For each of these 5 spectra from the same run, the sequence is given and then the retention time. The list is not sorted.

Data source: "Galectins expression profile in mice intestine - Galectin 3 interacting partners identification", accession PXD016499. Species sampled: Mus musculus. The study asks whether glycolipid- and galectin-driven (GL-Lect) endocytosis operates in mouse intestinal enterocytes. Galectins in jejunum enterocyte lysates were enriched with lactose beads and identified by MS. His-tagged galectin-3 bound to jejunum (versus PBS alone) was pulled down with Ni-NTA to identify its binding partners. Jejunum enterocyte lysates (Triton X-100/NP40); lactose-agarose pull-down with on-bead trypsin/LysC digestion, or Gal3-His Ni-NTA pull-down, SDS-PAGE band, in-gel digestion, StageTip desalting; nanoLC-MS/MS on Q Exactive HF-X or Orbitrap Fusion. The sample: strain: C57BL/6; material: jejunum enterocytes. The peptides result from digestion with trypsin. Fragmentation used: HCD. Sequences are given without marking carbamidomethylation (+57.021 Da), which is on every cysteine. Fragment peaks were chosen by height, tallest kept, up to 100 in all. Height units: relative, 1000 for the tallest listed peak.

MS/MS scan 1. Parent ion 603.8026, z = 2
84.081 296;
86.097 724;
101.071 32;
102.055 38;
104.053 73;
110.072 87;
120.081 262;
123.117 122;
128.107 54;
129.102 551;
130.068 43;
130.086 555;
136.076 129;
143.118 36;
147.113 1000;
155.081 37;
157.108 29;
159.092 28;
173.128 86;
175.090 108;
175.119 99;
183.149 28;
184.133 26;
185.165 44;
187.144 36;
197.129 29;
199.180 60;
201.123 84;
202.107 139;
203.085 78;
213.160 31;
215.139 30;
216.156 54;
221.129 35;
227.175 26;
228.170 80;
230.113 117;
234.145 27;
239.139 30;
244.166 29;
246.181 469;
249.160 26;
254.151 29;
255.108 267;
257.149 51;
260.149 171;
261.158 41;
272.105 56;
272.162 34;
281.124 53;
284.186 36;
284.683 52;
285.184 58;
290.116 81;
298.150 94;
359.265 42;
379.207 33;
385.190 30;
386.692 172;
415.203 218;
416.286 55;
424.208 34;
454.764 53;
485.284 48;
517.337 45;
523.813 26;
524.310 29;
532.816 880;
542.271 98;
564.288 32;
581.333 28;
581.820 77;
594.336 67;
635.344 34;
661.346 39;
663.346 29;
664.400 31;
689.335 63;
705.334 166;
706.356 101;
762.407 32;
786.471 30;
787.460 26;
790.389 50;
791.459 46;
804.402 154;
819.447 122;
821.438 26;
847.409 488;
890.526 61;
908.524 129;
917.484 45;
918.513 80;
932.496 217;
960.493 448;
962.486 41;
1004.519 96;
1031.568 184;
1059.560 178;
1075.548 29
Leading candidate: MASLVYYGFR
Estimated confidence: 99%
Assigned peaks: 86.097 -> immonium L/I, 104.053 -> immonium M, 120.081 -> immonium F, 136.076 -> immonium Y, 157.108 -> y1-H2O, 175.090 -> a2, 175.119 -> y1, 203.085 -> b2, 272.105 -> b3-H2O, 290.116 -> b3, 379.207 -> y3, 385.190 -> b4-H2O, 542.271 -> y4, 705.334 -> y5, 804.402 -> y6, 917.484 -> y7, 1004.519 -> y8, 1075.548 -> y9
tR = 68.2 min

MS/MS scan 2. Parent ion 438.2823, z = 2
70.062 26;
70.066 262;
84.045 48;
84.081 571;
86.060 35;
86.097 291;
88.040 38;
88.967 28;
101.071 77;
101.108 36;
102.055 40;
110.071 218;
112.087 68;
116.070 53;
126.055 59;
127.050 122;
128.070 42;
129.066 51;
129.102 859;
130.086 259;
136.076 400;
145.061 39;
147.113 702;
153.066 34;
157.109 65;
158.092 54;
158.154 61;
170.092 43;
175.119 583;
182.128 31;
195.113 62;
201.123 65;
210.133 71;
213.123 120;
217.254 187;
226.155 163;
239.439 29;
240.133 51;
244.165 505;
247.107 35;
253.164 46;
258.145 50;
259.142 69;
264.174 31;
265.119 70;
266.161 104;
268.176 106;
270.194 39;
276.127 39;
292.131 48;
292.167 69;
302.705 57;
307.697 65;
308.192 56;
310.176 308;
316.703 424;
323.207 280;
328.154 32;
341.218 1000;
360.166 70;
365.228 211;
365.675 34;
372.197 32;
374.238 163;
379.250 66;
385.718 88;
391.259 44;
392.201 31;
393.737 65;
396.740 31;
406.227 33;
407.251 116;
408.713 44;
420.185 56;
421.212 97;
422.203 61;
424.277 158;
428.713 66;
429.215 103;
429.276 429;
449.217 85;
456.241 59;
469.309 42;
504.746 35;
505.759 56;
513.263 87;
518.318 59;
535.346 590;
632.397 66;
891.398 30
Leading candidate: RLHKPPK
Estimated confidence: 99%
Assigned peaks: 70.066 -> immonium P, 84.081 -> immonium K-NH3, 86.097 -> immonium L/I, 101.108 -> immonium K, 110.071 -> immonium H, 112.087 -> immonium R-NH3, 129.102 -> y1-H2O, 130.086 -> y1-NH3, 147.113 -> y1, 195.113 -> int. PP, 226.155 -> y2-H2O, 244.165 -> y2, 253.164 -> b2-NH3, 266.161 -> int. HK, 268.176 -> b4^2, 270.194 -> b2, 307.697 -> b5-H2O^2, 308.192 -> b5-NH3^2, 316.703 -> b5^2, 323.207 -> y3-H2O, 341.218 -> y3, 365.228 -> b6^2, 407.251 -> b3, 429.276 -> precursor-H2O^2, 469.309 -> y4, 518.318 -> b4-NH3, 535.346 -> b4, 632.397 -> b5
tR = 15.4 min

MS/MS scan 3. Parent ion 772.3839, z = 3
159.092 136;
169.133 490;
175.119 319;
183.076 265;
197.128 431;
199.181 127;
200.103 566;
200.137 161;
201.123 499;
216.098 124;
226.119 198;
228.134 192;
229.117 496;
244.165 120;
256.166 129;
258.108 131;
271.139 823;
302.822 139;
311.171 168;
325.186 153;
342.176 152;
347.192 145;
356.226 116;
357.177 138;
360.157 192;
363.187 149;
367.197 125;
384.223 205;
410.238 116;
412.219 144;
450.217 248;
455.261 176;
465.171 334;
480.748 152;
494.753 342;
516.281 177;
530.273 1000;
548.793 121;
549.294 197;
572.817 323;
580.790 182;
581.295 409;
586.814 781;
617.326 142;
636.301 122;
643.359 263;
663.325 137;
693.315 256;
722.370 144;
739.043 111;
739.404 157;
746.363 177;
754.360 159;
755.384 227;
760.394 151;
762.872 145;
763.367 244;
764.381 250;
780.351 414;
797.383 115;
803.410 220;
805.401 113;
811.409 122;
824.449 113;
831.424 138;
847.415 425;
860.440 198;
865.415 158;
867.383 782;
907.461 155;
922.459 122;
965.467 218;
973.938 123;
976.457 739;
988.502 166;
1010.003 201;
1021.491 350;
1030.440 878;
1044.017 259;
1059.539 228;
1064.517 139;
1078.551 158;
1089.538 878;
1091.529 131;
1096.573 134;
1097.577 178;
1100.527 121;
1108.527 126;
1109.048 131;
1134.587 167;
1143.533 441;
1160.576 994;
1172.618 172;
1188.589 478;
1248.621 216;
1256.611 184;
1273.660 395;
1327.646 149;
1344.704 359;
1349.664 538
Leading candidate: VEMLLHHQALLYSSGWSSEK
Estimated confidence: 90%
Assigned peaks: 159.092 -> immonium W, 201.123 -> a2, 229.117 -> b2, 360.157 -> b3, 363.187 -> y3, 450.217 -> y4, 494.753 -> b8^2, 530.273 -> b9^2, 586.814 -> b10^2, 636.301 -> y5, 643.359 -> b11^2, 693.315 -> y6, 780.351 -> y7, 803.410 -> b14-NH3^2, 831.424 -> b15-H2O^2, 860.440 -> b7, 865.415 -> y15^2, 867.383 -> y8, 988.502 -> b8, 1030.440 -> y9, 1044.017 -> y18^2, 1059.539 -> b9, 1108.527 -> y19^2, 1143.533 -> y10, 1172.618 -> b10, 1256.611 -> y11, 1327.646 -> y12
tR = 59.4 min

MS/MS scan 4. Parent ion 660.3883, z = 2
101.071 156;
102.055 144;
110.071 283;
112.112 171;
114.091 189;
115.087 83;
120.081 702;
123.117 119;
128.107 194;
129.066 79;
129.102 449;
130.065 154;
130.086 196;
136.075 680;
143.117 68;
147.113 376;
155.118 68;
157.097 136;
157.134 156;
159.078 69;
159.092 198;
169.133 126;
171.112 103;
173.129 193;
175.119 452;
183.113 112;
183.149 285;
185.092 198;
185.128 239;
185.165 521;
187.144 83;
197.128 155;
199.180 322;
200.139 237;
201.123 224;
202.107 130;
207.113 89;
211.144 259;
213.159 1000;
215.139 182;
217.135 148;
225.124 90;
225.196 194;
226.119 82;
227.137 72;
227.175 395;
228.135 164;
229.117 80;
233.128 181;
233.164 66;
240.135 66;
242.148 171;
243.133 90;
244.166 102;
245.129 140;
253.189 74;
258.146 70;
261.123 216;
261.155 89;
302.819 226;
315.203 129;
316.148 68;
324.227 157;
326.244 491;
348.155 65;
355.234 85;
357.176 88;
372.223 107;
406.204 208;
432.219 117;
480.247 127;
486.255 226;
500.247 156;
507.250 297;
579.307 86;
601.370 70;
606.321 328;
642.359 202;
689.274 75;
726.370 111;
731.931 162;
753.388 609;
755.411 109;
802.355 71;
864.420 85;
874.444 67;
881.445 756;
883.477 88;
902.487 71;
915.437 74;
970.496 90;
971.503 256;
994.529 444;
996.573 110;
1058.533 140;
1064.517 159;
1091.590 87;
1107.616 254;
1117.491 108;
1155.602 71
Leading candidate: VLLLQFVTGSSR
Estimated confidence: 99%
Assigned peaks: 101.071 -> immonium Q, 120.081 -> immonium F, 175.119 -> y1, 185.165 -> a2, 213.159 -> b2, 240.135 -> int. VTG-H2O, 258.146 -> int. VTG, 326.244 -> b3, 355.234 -> int. LLQ, 406.204 -> y4, 432.219 -> y8-H2O^2, 507.250 -> y5, 606.321 -> y6, 753.388 -> y7, 864.420 -> y8-NH3, 881.445 -> y8, 994.529 -> y9, 1107.616 -> y10
tR = 82.7 min

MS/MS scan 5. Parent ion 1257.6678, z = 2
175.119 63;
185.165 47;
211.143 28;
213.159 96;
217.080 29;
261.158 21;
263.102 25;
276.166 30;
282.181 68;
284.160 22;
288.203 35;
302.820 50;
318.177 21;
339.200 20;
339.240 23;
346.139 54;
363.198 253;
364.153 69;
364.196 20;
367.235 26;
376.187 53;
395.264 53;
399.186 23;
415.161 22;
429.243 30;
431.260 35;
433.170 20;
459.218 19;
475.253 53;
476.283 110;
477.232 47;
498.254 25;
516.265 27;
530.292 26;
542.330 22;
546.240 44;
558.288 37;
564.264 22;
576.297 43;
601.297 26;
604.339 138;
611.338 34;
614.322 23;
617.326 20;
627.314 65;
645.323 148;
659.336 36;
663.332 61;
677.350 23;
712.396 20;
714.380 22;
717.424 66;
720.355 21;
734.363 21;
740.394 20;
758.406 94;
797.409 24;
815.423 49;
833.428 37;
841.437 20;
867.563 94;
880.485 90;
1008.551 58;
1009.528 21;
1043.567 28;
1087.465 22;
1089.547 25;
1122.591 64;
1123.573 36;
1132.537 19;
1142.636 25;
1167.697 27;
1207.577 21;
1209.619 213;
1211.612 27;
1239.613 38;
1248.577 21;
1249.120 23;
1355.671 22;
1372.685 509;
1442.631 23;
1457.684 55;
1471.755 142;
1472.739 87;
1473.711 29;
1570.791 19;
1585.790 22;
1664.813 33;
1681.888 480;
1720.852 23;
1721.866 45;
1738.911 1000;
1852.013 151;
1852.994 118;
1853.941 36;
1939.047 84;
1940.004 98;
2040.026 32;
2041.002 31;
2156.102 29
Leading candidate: VLFDTSIGPLVYSNQYLQISTR
Estimated confidence: 99%
Assigned peaks: 175.119 -> y1, 185.165 -> a2, 211.143 -> int. PL, 213.159 -> b2, 217.080 -> int. DT, 261.158 -> int. LF, 263.102 -> int. FD, 276.166 -> y2, 363.198 -> y3, 367.235 -> int. GPLV, 376.187 -> int. LFD, 475.253 -> b4, 476.283 -> y4, 477.232 -> int. LFDT, 558.288 -> b5-H2O, 576.297 -> b5, 604.339 -> y5, 645.323 -> b6-H2O, 663.332 -> b6, 717.424 -> y6, 758.406 -> b7-H2O, 815.423 -> b8-H2O, 833.428 -> b8, 841.437 -> y14^2, 880.485 -> y7, 1008.551 -> y8, 1043.567 -> b10, 1122.591 -> y9, 1142.636 -> b11, 1209.619 -> y10, 1355.671 -> y11-NH3, 1372.685 -> y11, 1471.755 -> y12, 1681.888 -> y14, 1721.866 -> y15-NH3, 1738.911 -> y15, 1852.013 -> y16, 1939.047 -> y17
tR = 98.9 min